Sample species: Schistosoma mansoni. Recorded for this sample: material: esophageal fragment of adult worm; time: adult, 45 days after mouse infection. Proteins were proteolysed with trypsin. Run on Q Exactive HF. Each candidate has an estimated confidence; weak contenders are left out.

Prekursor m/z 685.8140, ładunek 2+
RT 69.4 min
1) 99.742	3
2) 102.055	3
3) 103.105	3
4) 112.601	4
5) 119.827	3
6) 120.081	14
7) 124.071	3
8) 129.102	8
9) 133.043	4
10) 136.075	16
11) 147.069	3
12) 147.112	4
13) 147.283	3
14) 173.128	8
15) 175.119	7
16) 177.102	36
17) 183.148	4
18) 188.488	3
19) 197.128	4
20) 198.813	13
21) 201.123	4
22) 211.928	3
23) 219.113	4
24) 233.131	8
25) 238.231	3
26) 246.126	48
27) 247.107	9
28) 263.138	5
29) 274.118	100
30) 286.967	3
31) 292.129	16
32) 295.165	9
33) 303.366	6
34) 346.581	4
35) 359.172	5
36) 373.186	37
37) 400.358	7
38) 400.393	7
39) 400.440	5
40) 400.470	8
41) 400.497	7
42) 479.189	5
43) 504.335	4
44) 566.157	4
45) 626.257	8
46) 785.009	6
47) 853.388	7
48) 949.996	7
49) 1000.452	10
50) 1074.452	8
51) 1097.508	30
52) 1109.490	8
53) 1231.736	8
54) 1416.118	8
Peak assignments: 147.112 y1; 479.189 y4; 626.257 y5; 853.388 y7; 1000.452 y8; 1097.508 y9; 274.118 b2; 129.102 y1-H2O; 133.043 a1; 246.126 a2; 359.172 internal PFN; 120.081 immonium F
Peptide: C[Carbamidomethyl]LPFNLFC[Carbamidomethyl]DGK
Estimated probability: 0.99
Elemental formula: C61H91N15O17S2; Bonds covered: 6 of 10; Precursor neutral mass: 1369.613 Da